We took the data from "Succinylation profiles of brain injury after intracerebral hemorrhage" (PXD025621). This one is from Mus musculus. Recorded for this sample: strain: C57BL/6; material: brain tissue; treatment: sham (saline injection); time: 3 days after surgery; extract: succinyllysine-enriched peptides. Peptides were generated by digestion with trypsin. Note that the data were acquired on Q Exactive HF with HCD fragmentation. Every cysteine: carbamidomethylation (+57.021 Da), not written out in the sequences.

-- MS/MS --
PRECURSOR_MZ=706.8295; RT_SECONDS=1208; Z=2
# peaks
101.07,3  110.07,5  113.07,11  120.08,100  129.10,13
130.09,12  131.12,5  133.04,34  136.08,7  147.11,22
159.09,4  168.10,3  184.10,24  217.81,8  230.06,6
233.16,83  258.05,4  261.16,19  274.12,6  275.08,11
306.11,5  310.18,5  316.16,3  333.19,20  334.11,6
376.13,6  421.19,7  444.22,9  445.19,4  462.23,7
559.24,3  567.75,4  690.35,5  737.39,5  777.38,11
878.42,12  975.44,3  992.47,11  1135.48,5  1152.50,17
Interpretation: FLCNTSK[Succinyl]EWK, secure, 99%
Modified residues: succinylation on K7
Molecular formula: C63H93N15O20S
Precursor error: +0.2 ppm
Share of listed intensity explained: 80%
Backbone bonds with an ion: 8 of 9
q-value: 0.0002
From protein: Phosphatidylglycerophosphatase and protein-tyrosine phosphatase 1 (Ptpmt1, Q66GT5)
Position in protein: 79-88
Ions assigned: imm(F) = 120.08 | a2 = 233.16 | imm(C(cam)) = 133.04 | y1 = 147.11 | y2 = 333.19 | b2 = 261.16 | y8 = 1152.50 | y1-H2O = 129.10 | y1-NH3 = 130.09 | y6 = 878.42 | y5 = 777.38 | y7 = 992.47 | internal-CN = 275.08 | y3-H2O = 444.22 | y3 = 462.23 | b3 = 421.19 | internal-CNT = 376.13 | internal-LC = 274.12 | y4 = 690.35 | y8-NH3 = 1135.48 | internal-SK[Succinyl]E = 445.19 | imm(W) = 159.09 | y8-H2O²⁺ = 567.75 | y7-NH3 = 975.44